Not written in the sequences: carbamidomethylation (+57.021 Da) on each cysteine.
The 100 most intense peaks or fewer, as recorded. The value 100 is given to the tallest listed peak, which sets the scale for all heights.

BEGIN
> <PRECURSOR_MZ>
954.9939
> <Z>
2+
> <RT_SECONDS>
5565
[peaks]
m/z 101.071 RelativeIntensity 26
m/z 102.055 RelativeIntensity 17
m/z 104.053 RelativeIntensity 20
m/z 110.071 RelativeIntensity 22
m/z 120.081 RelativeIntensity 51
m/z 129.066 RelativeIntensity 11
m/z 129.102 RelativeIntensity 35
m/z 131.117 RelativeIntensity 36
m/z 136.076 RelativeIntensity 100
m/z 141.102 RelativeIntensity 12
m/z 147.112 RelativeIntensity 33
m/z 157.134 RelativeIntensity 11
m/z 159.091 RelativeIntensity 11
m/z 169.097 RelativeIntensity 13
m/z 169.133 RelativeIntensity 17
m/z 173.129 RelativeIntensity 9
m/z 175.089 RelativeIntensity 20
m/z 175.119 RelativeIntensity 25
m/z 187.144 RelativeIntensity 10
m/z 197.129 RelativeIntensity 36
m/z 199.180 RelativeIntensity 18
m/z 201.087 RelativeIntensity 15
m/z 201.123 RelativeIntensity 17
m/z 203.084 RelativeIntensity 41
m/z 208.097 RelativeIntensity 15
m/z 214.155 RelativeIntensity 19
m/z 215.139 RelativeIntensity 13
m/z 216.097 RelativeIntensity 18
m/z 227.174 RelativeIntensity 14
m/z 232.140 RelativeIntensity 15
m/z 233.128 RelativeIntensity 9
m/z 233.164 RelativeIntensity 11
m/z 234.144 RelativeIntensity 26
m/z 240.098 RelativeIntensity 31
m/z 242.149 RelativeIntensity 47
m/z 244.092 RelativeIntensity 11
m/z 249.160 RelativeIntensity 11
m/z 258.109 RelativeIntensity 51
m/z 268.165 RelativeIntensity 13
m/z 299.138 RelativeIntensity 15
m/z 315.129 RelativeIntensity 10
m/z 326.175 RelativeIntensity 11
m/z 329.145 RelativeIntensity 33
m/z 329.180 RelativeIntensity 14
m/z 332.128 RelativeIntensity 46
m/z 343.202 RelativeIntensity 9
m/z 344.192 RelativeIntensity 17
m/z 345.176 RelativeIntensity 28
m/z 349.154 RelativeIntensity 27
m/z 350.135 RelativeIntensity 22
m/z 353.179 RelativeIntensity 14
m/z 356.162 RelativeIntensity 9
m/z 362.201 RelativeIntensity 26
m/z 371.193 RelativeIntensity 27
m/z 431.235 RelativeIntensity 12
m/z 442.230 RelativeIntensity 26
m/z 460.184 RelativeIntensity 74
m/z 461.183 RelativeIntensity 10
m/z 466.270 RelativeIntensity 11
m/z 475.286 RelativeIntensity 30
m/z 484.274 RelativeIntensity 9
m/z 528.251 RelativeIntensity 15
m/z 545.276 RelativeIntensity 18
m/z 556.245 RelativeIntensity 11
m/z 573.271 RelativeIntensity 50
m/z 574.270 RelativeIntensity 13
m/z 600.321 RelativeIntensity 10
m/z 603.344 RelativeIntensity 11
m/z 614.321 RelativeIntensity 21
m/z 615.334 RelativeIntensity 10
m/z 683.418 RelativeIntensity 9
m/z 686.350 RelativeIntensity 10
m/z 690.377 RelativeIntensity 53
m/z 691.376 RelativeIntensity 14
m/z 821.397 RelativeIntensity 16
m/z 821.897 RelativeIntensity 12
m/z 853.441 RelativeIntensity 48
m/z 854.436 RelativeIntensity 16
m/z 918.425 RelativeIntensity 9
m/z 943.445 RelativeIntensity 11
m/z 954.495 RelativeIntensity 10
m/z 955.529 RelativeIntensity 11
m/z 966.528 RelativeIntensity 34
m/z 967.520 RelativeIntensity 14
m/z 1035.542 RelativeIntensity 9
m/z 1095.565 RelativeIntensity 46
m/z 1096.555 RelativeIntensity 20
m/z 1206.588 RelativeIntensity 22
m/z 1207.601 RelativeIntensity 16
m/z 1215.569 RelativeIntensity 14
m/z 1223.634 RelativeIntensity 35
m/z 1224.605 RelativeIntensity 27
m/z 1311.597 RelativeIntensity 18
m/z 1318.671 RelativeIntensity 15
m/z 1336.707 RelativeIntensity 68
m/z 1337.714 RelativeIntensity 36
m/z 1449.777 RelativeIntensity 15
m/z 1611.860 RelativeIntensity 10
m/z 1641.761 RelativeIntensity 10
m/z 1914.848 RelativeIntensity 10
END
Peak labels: y1 at 147.112 | y2 at 234.144 | y3 at 362.201 | y4 at 475.286 | y5 at 603.344 | y6 at 690.377 | y7 at 853.441 | y8 at 966.528 | y9 at 1095.565 | y10 at 1223.634 | y11 at 1336.707 | y12 at 1449.777 | b2 at 203.084 | b3 at 332.128 | b4 at 460.184 | b5 at 573.271 | b6 at 686.350 | b8 at 943.445 | y1-H2O at 129.102 | y3-H2O at 344.192 | y3-NH3 at 345.176 | y10-NH3 at 1206.588 | b5-NH3 at 556.245 | a2 at 175.089 | a5 at 545.276 | II-CO internal at 199.180 | AE internal at 201.087 | QI-CO internal at 214.155 | SQ internal at 216.097 | II internal at 227.174 | EQ-H2O internal at 240.098 | QI internal at 242.149 | EQ internal at 258.109 | AEQ internal at 329.145 | SQI internal at 329.180 | EQI-H2O internal at 353.179 | EQI internal at 371.193 | AEQI internal at 442.230 | EQII internal at 484.274 | immonium Q at 101.071 | immonium E at 102.055 | immonium M at 104.053 | immonium Y at 136.076 | b4 isotope at 461.183 | b5 isotope at 574.270 | y6 isotope at 691.376 | y10-NH3 isotope at 1207.601 | y11 isotope at 1337.714
Hits:
- MAEQIIQEIYSQIQSK (confident)
Modifications: none
Molecular formula: C83H137N21O28S
Monoisotopic mass: 1907.9663 Da
Intensity explained: 64%
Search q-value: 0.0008
Protein match: Transketolase (TKT, P29401)
Species: Homo sapiens
Cleavage: one end was not made by the enzyme
Residues whose order the peaks leave open: M1-A2

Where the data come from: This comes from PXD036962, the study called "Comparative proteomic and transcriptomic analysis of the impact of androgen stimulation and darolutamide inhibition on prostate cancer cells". The sample was sourced from Homo sapiens. Androgen-sensitive VCaP prostate cancer cells were stimulated with the synthetic androgen R1881 and treated with the AR antagonist darolutamide, and profiled by label-free proteomics at two time points. The study compares protein responses with transcript responses to androgen stimulation and AR inhibition. Sample details: strain: VCaP; material: prostate cancer cell line. The digesting enzyme was trypsin. How were the spectra acquired? On Q Exactive Plus, using HCD.